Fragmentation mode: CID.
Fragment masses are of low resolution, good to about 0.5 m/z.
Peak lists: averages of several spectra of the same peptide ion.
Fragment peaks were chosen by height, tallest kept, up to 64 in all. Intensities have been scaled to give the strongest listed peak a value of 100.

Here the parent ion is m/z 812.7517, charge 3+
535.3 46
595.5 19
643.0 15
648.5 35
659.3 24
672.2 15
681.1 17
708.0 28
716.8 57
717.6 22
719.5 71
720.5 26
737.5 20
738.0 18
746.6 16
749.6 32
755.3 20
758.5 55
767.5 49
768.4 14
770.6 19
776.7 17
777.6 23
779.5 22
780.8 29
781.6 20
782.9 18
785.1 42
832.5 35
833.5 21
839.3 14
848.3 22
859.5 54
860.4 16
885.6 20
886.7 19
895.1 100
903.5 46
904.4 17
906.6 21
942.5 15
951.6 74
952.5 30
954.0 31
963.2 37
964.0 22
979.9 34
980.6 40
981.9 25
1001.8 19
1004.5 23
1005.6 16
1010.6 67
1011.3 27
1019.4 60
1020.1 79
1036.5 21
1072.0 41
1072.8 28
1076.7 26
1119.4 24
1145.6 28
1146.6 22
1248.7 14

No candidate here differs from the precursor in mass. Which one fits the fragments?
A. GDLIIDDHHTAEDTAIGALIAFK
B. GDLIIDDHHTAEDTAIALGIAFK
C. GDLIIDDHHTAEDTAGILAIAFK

The peptide is GDLIIDDHHTAEDTAIALGIAFK (B). Matched fragment ions of the b and y series: 18 for A, 22 for B and 16 for C.

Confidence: very strong
Peak labels: y5 (535.3), y6 (648.5), b12(2+) (659.3), b13(2+) (716.8), y7 (719.5), y7 M+1 (720.5), b14(2+) (767.5), y15(2+) (779.5), y8 (832.5), y8 M+1 (833.5), b16(2+) (859.5), b17(2+) (895.1), y9 (903.5), y9 M+1 (904.4), b18-18(2+) (942.5), b18(2+) (951.6), y18(2+) (963.2), b19(2+) (979.9), y10 (1004.5), y10 M+1 (1005.6), y19(2+) (1019.4), b20(2+) (1036.5), b21(2+) (1072.0), b22(2+) (1145.6), y12 (1248.7)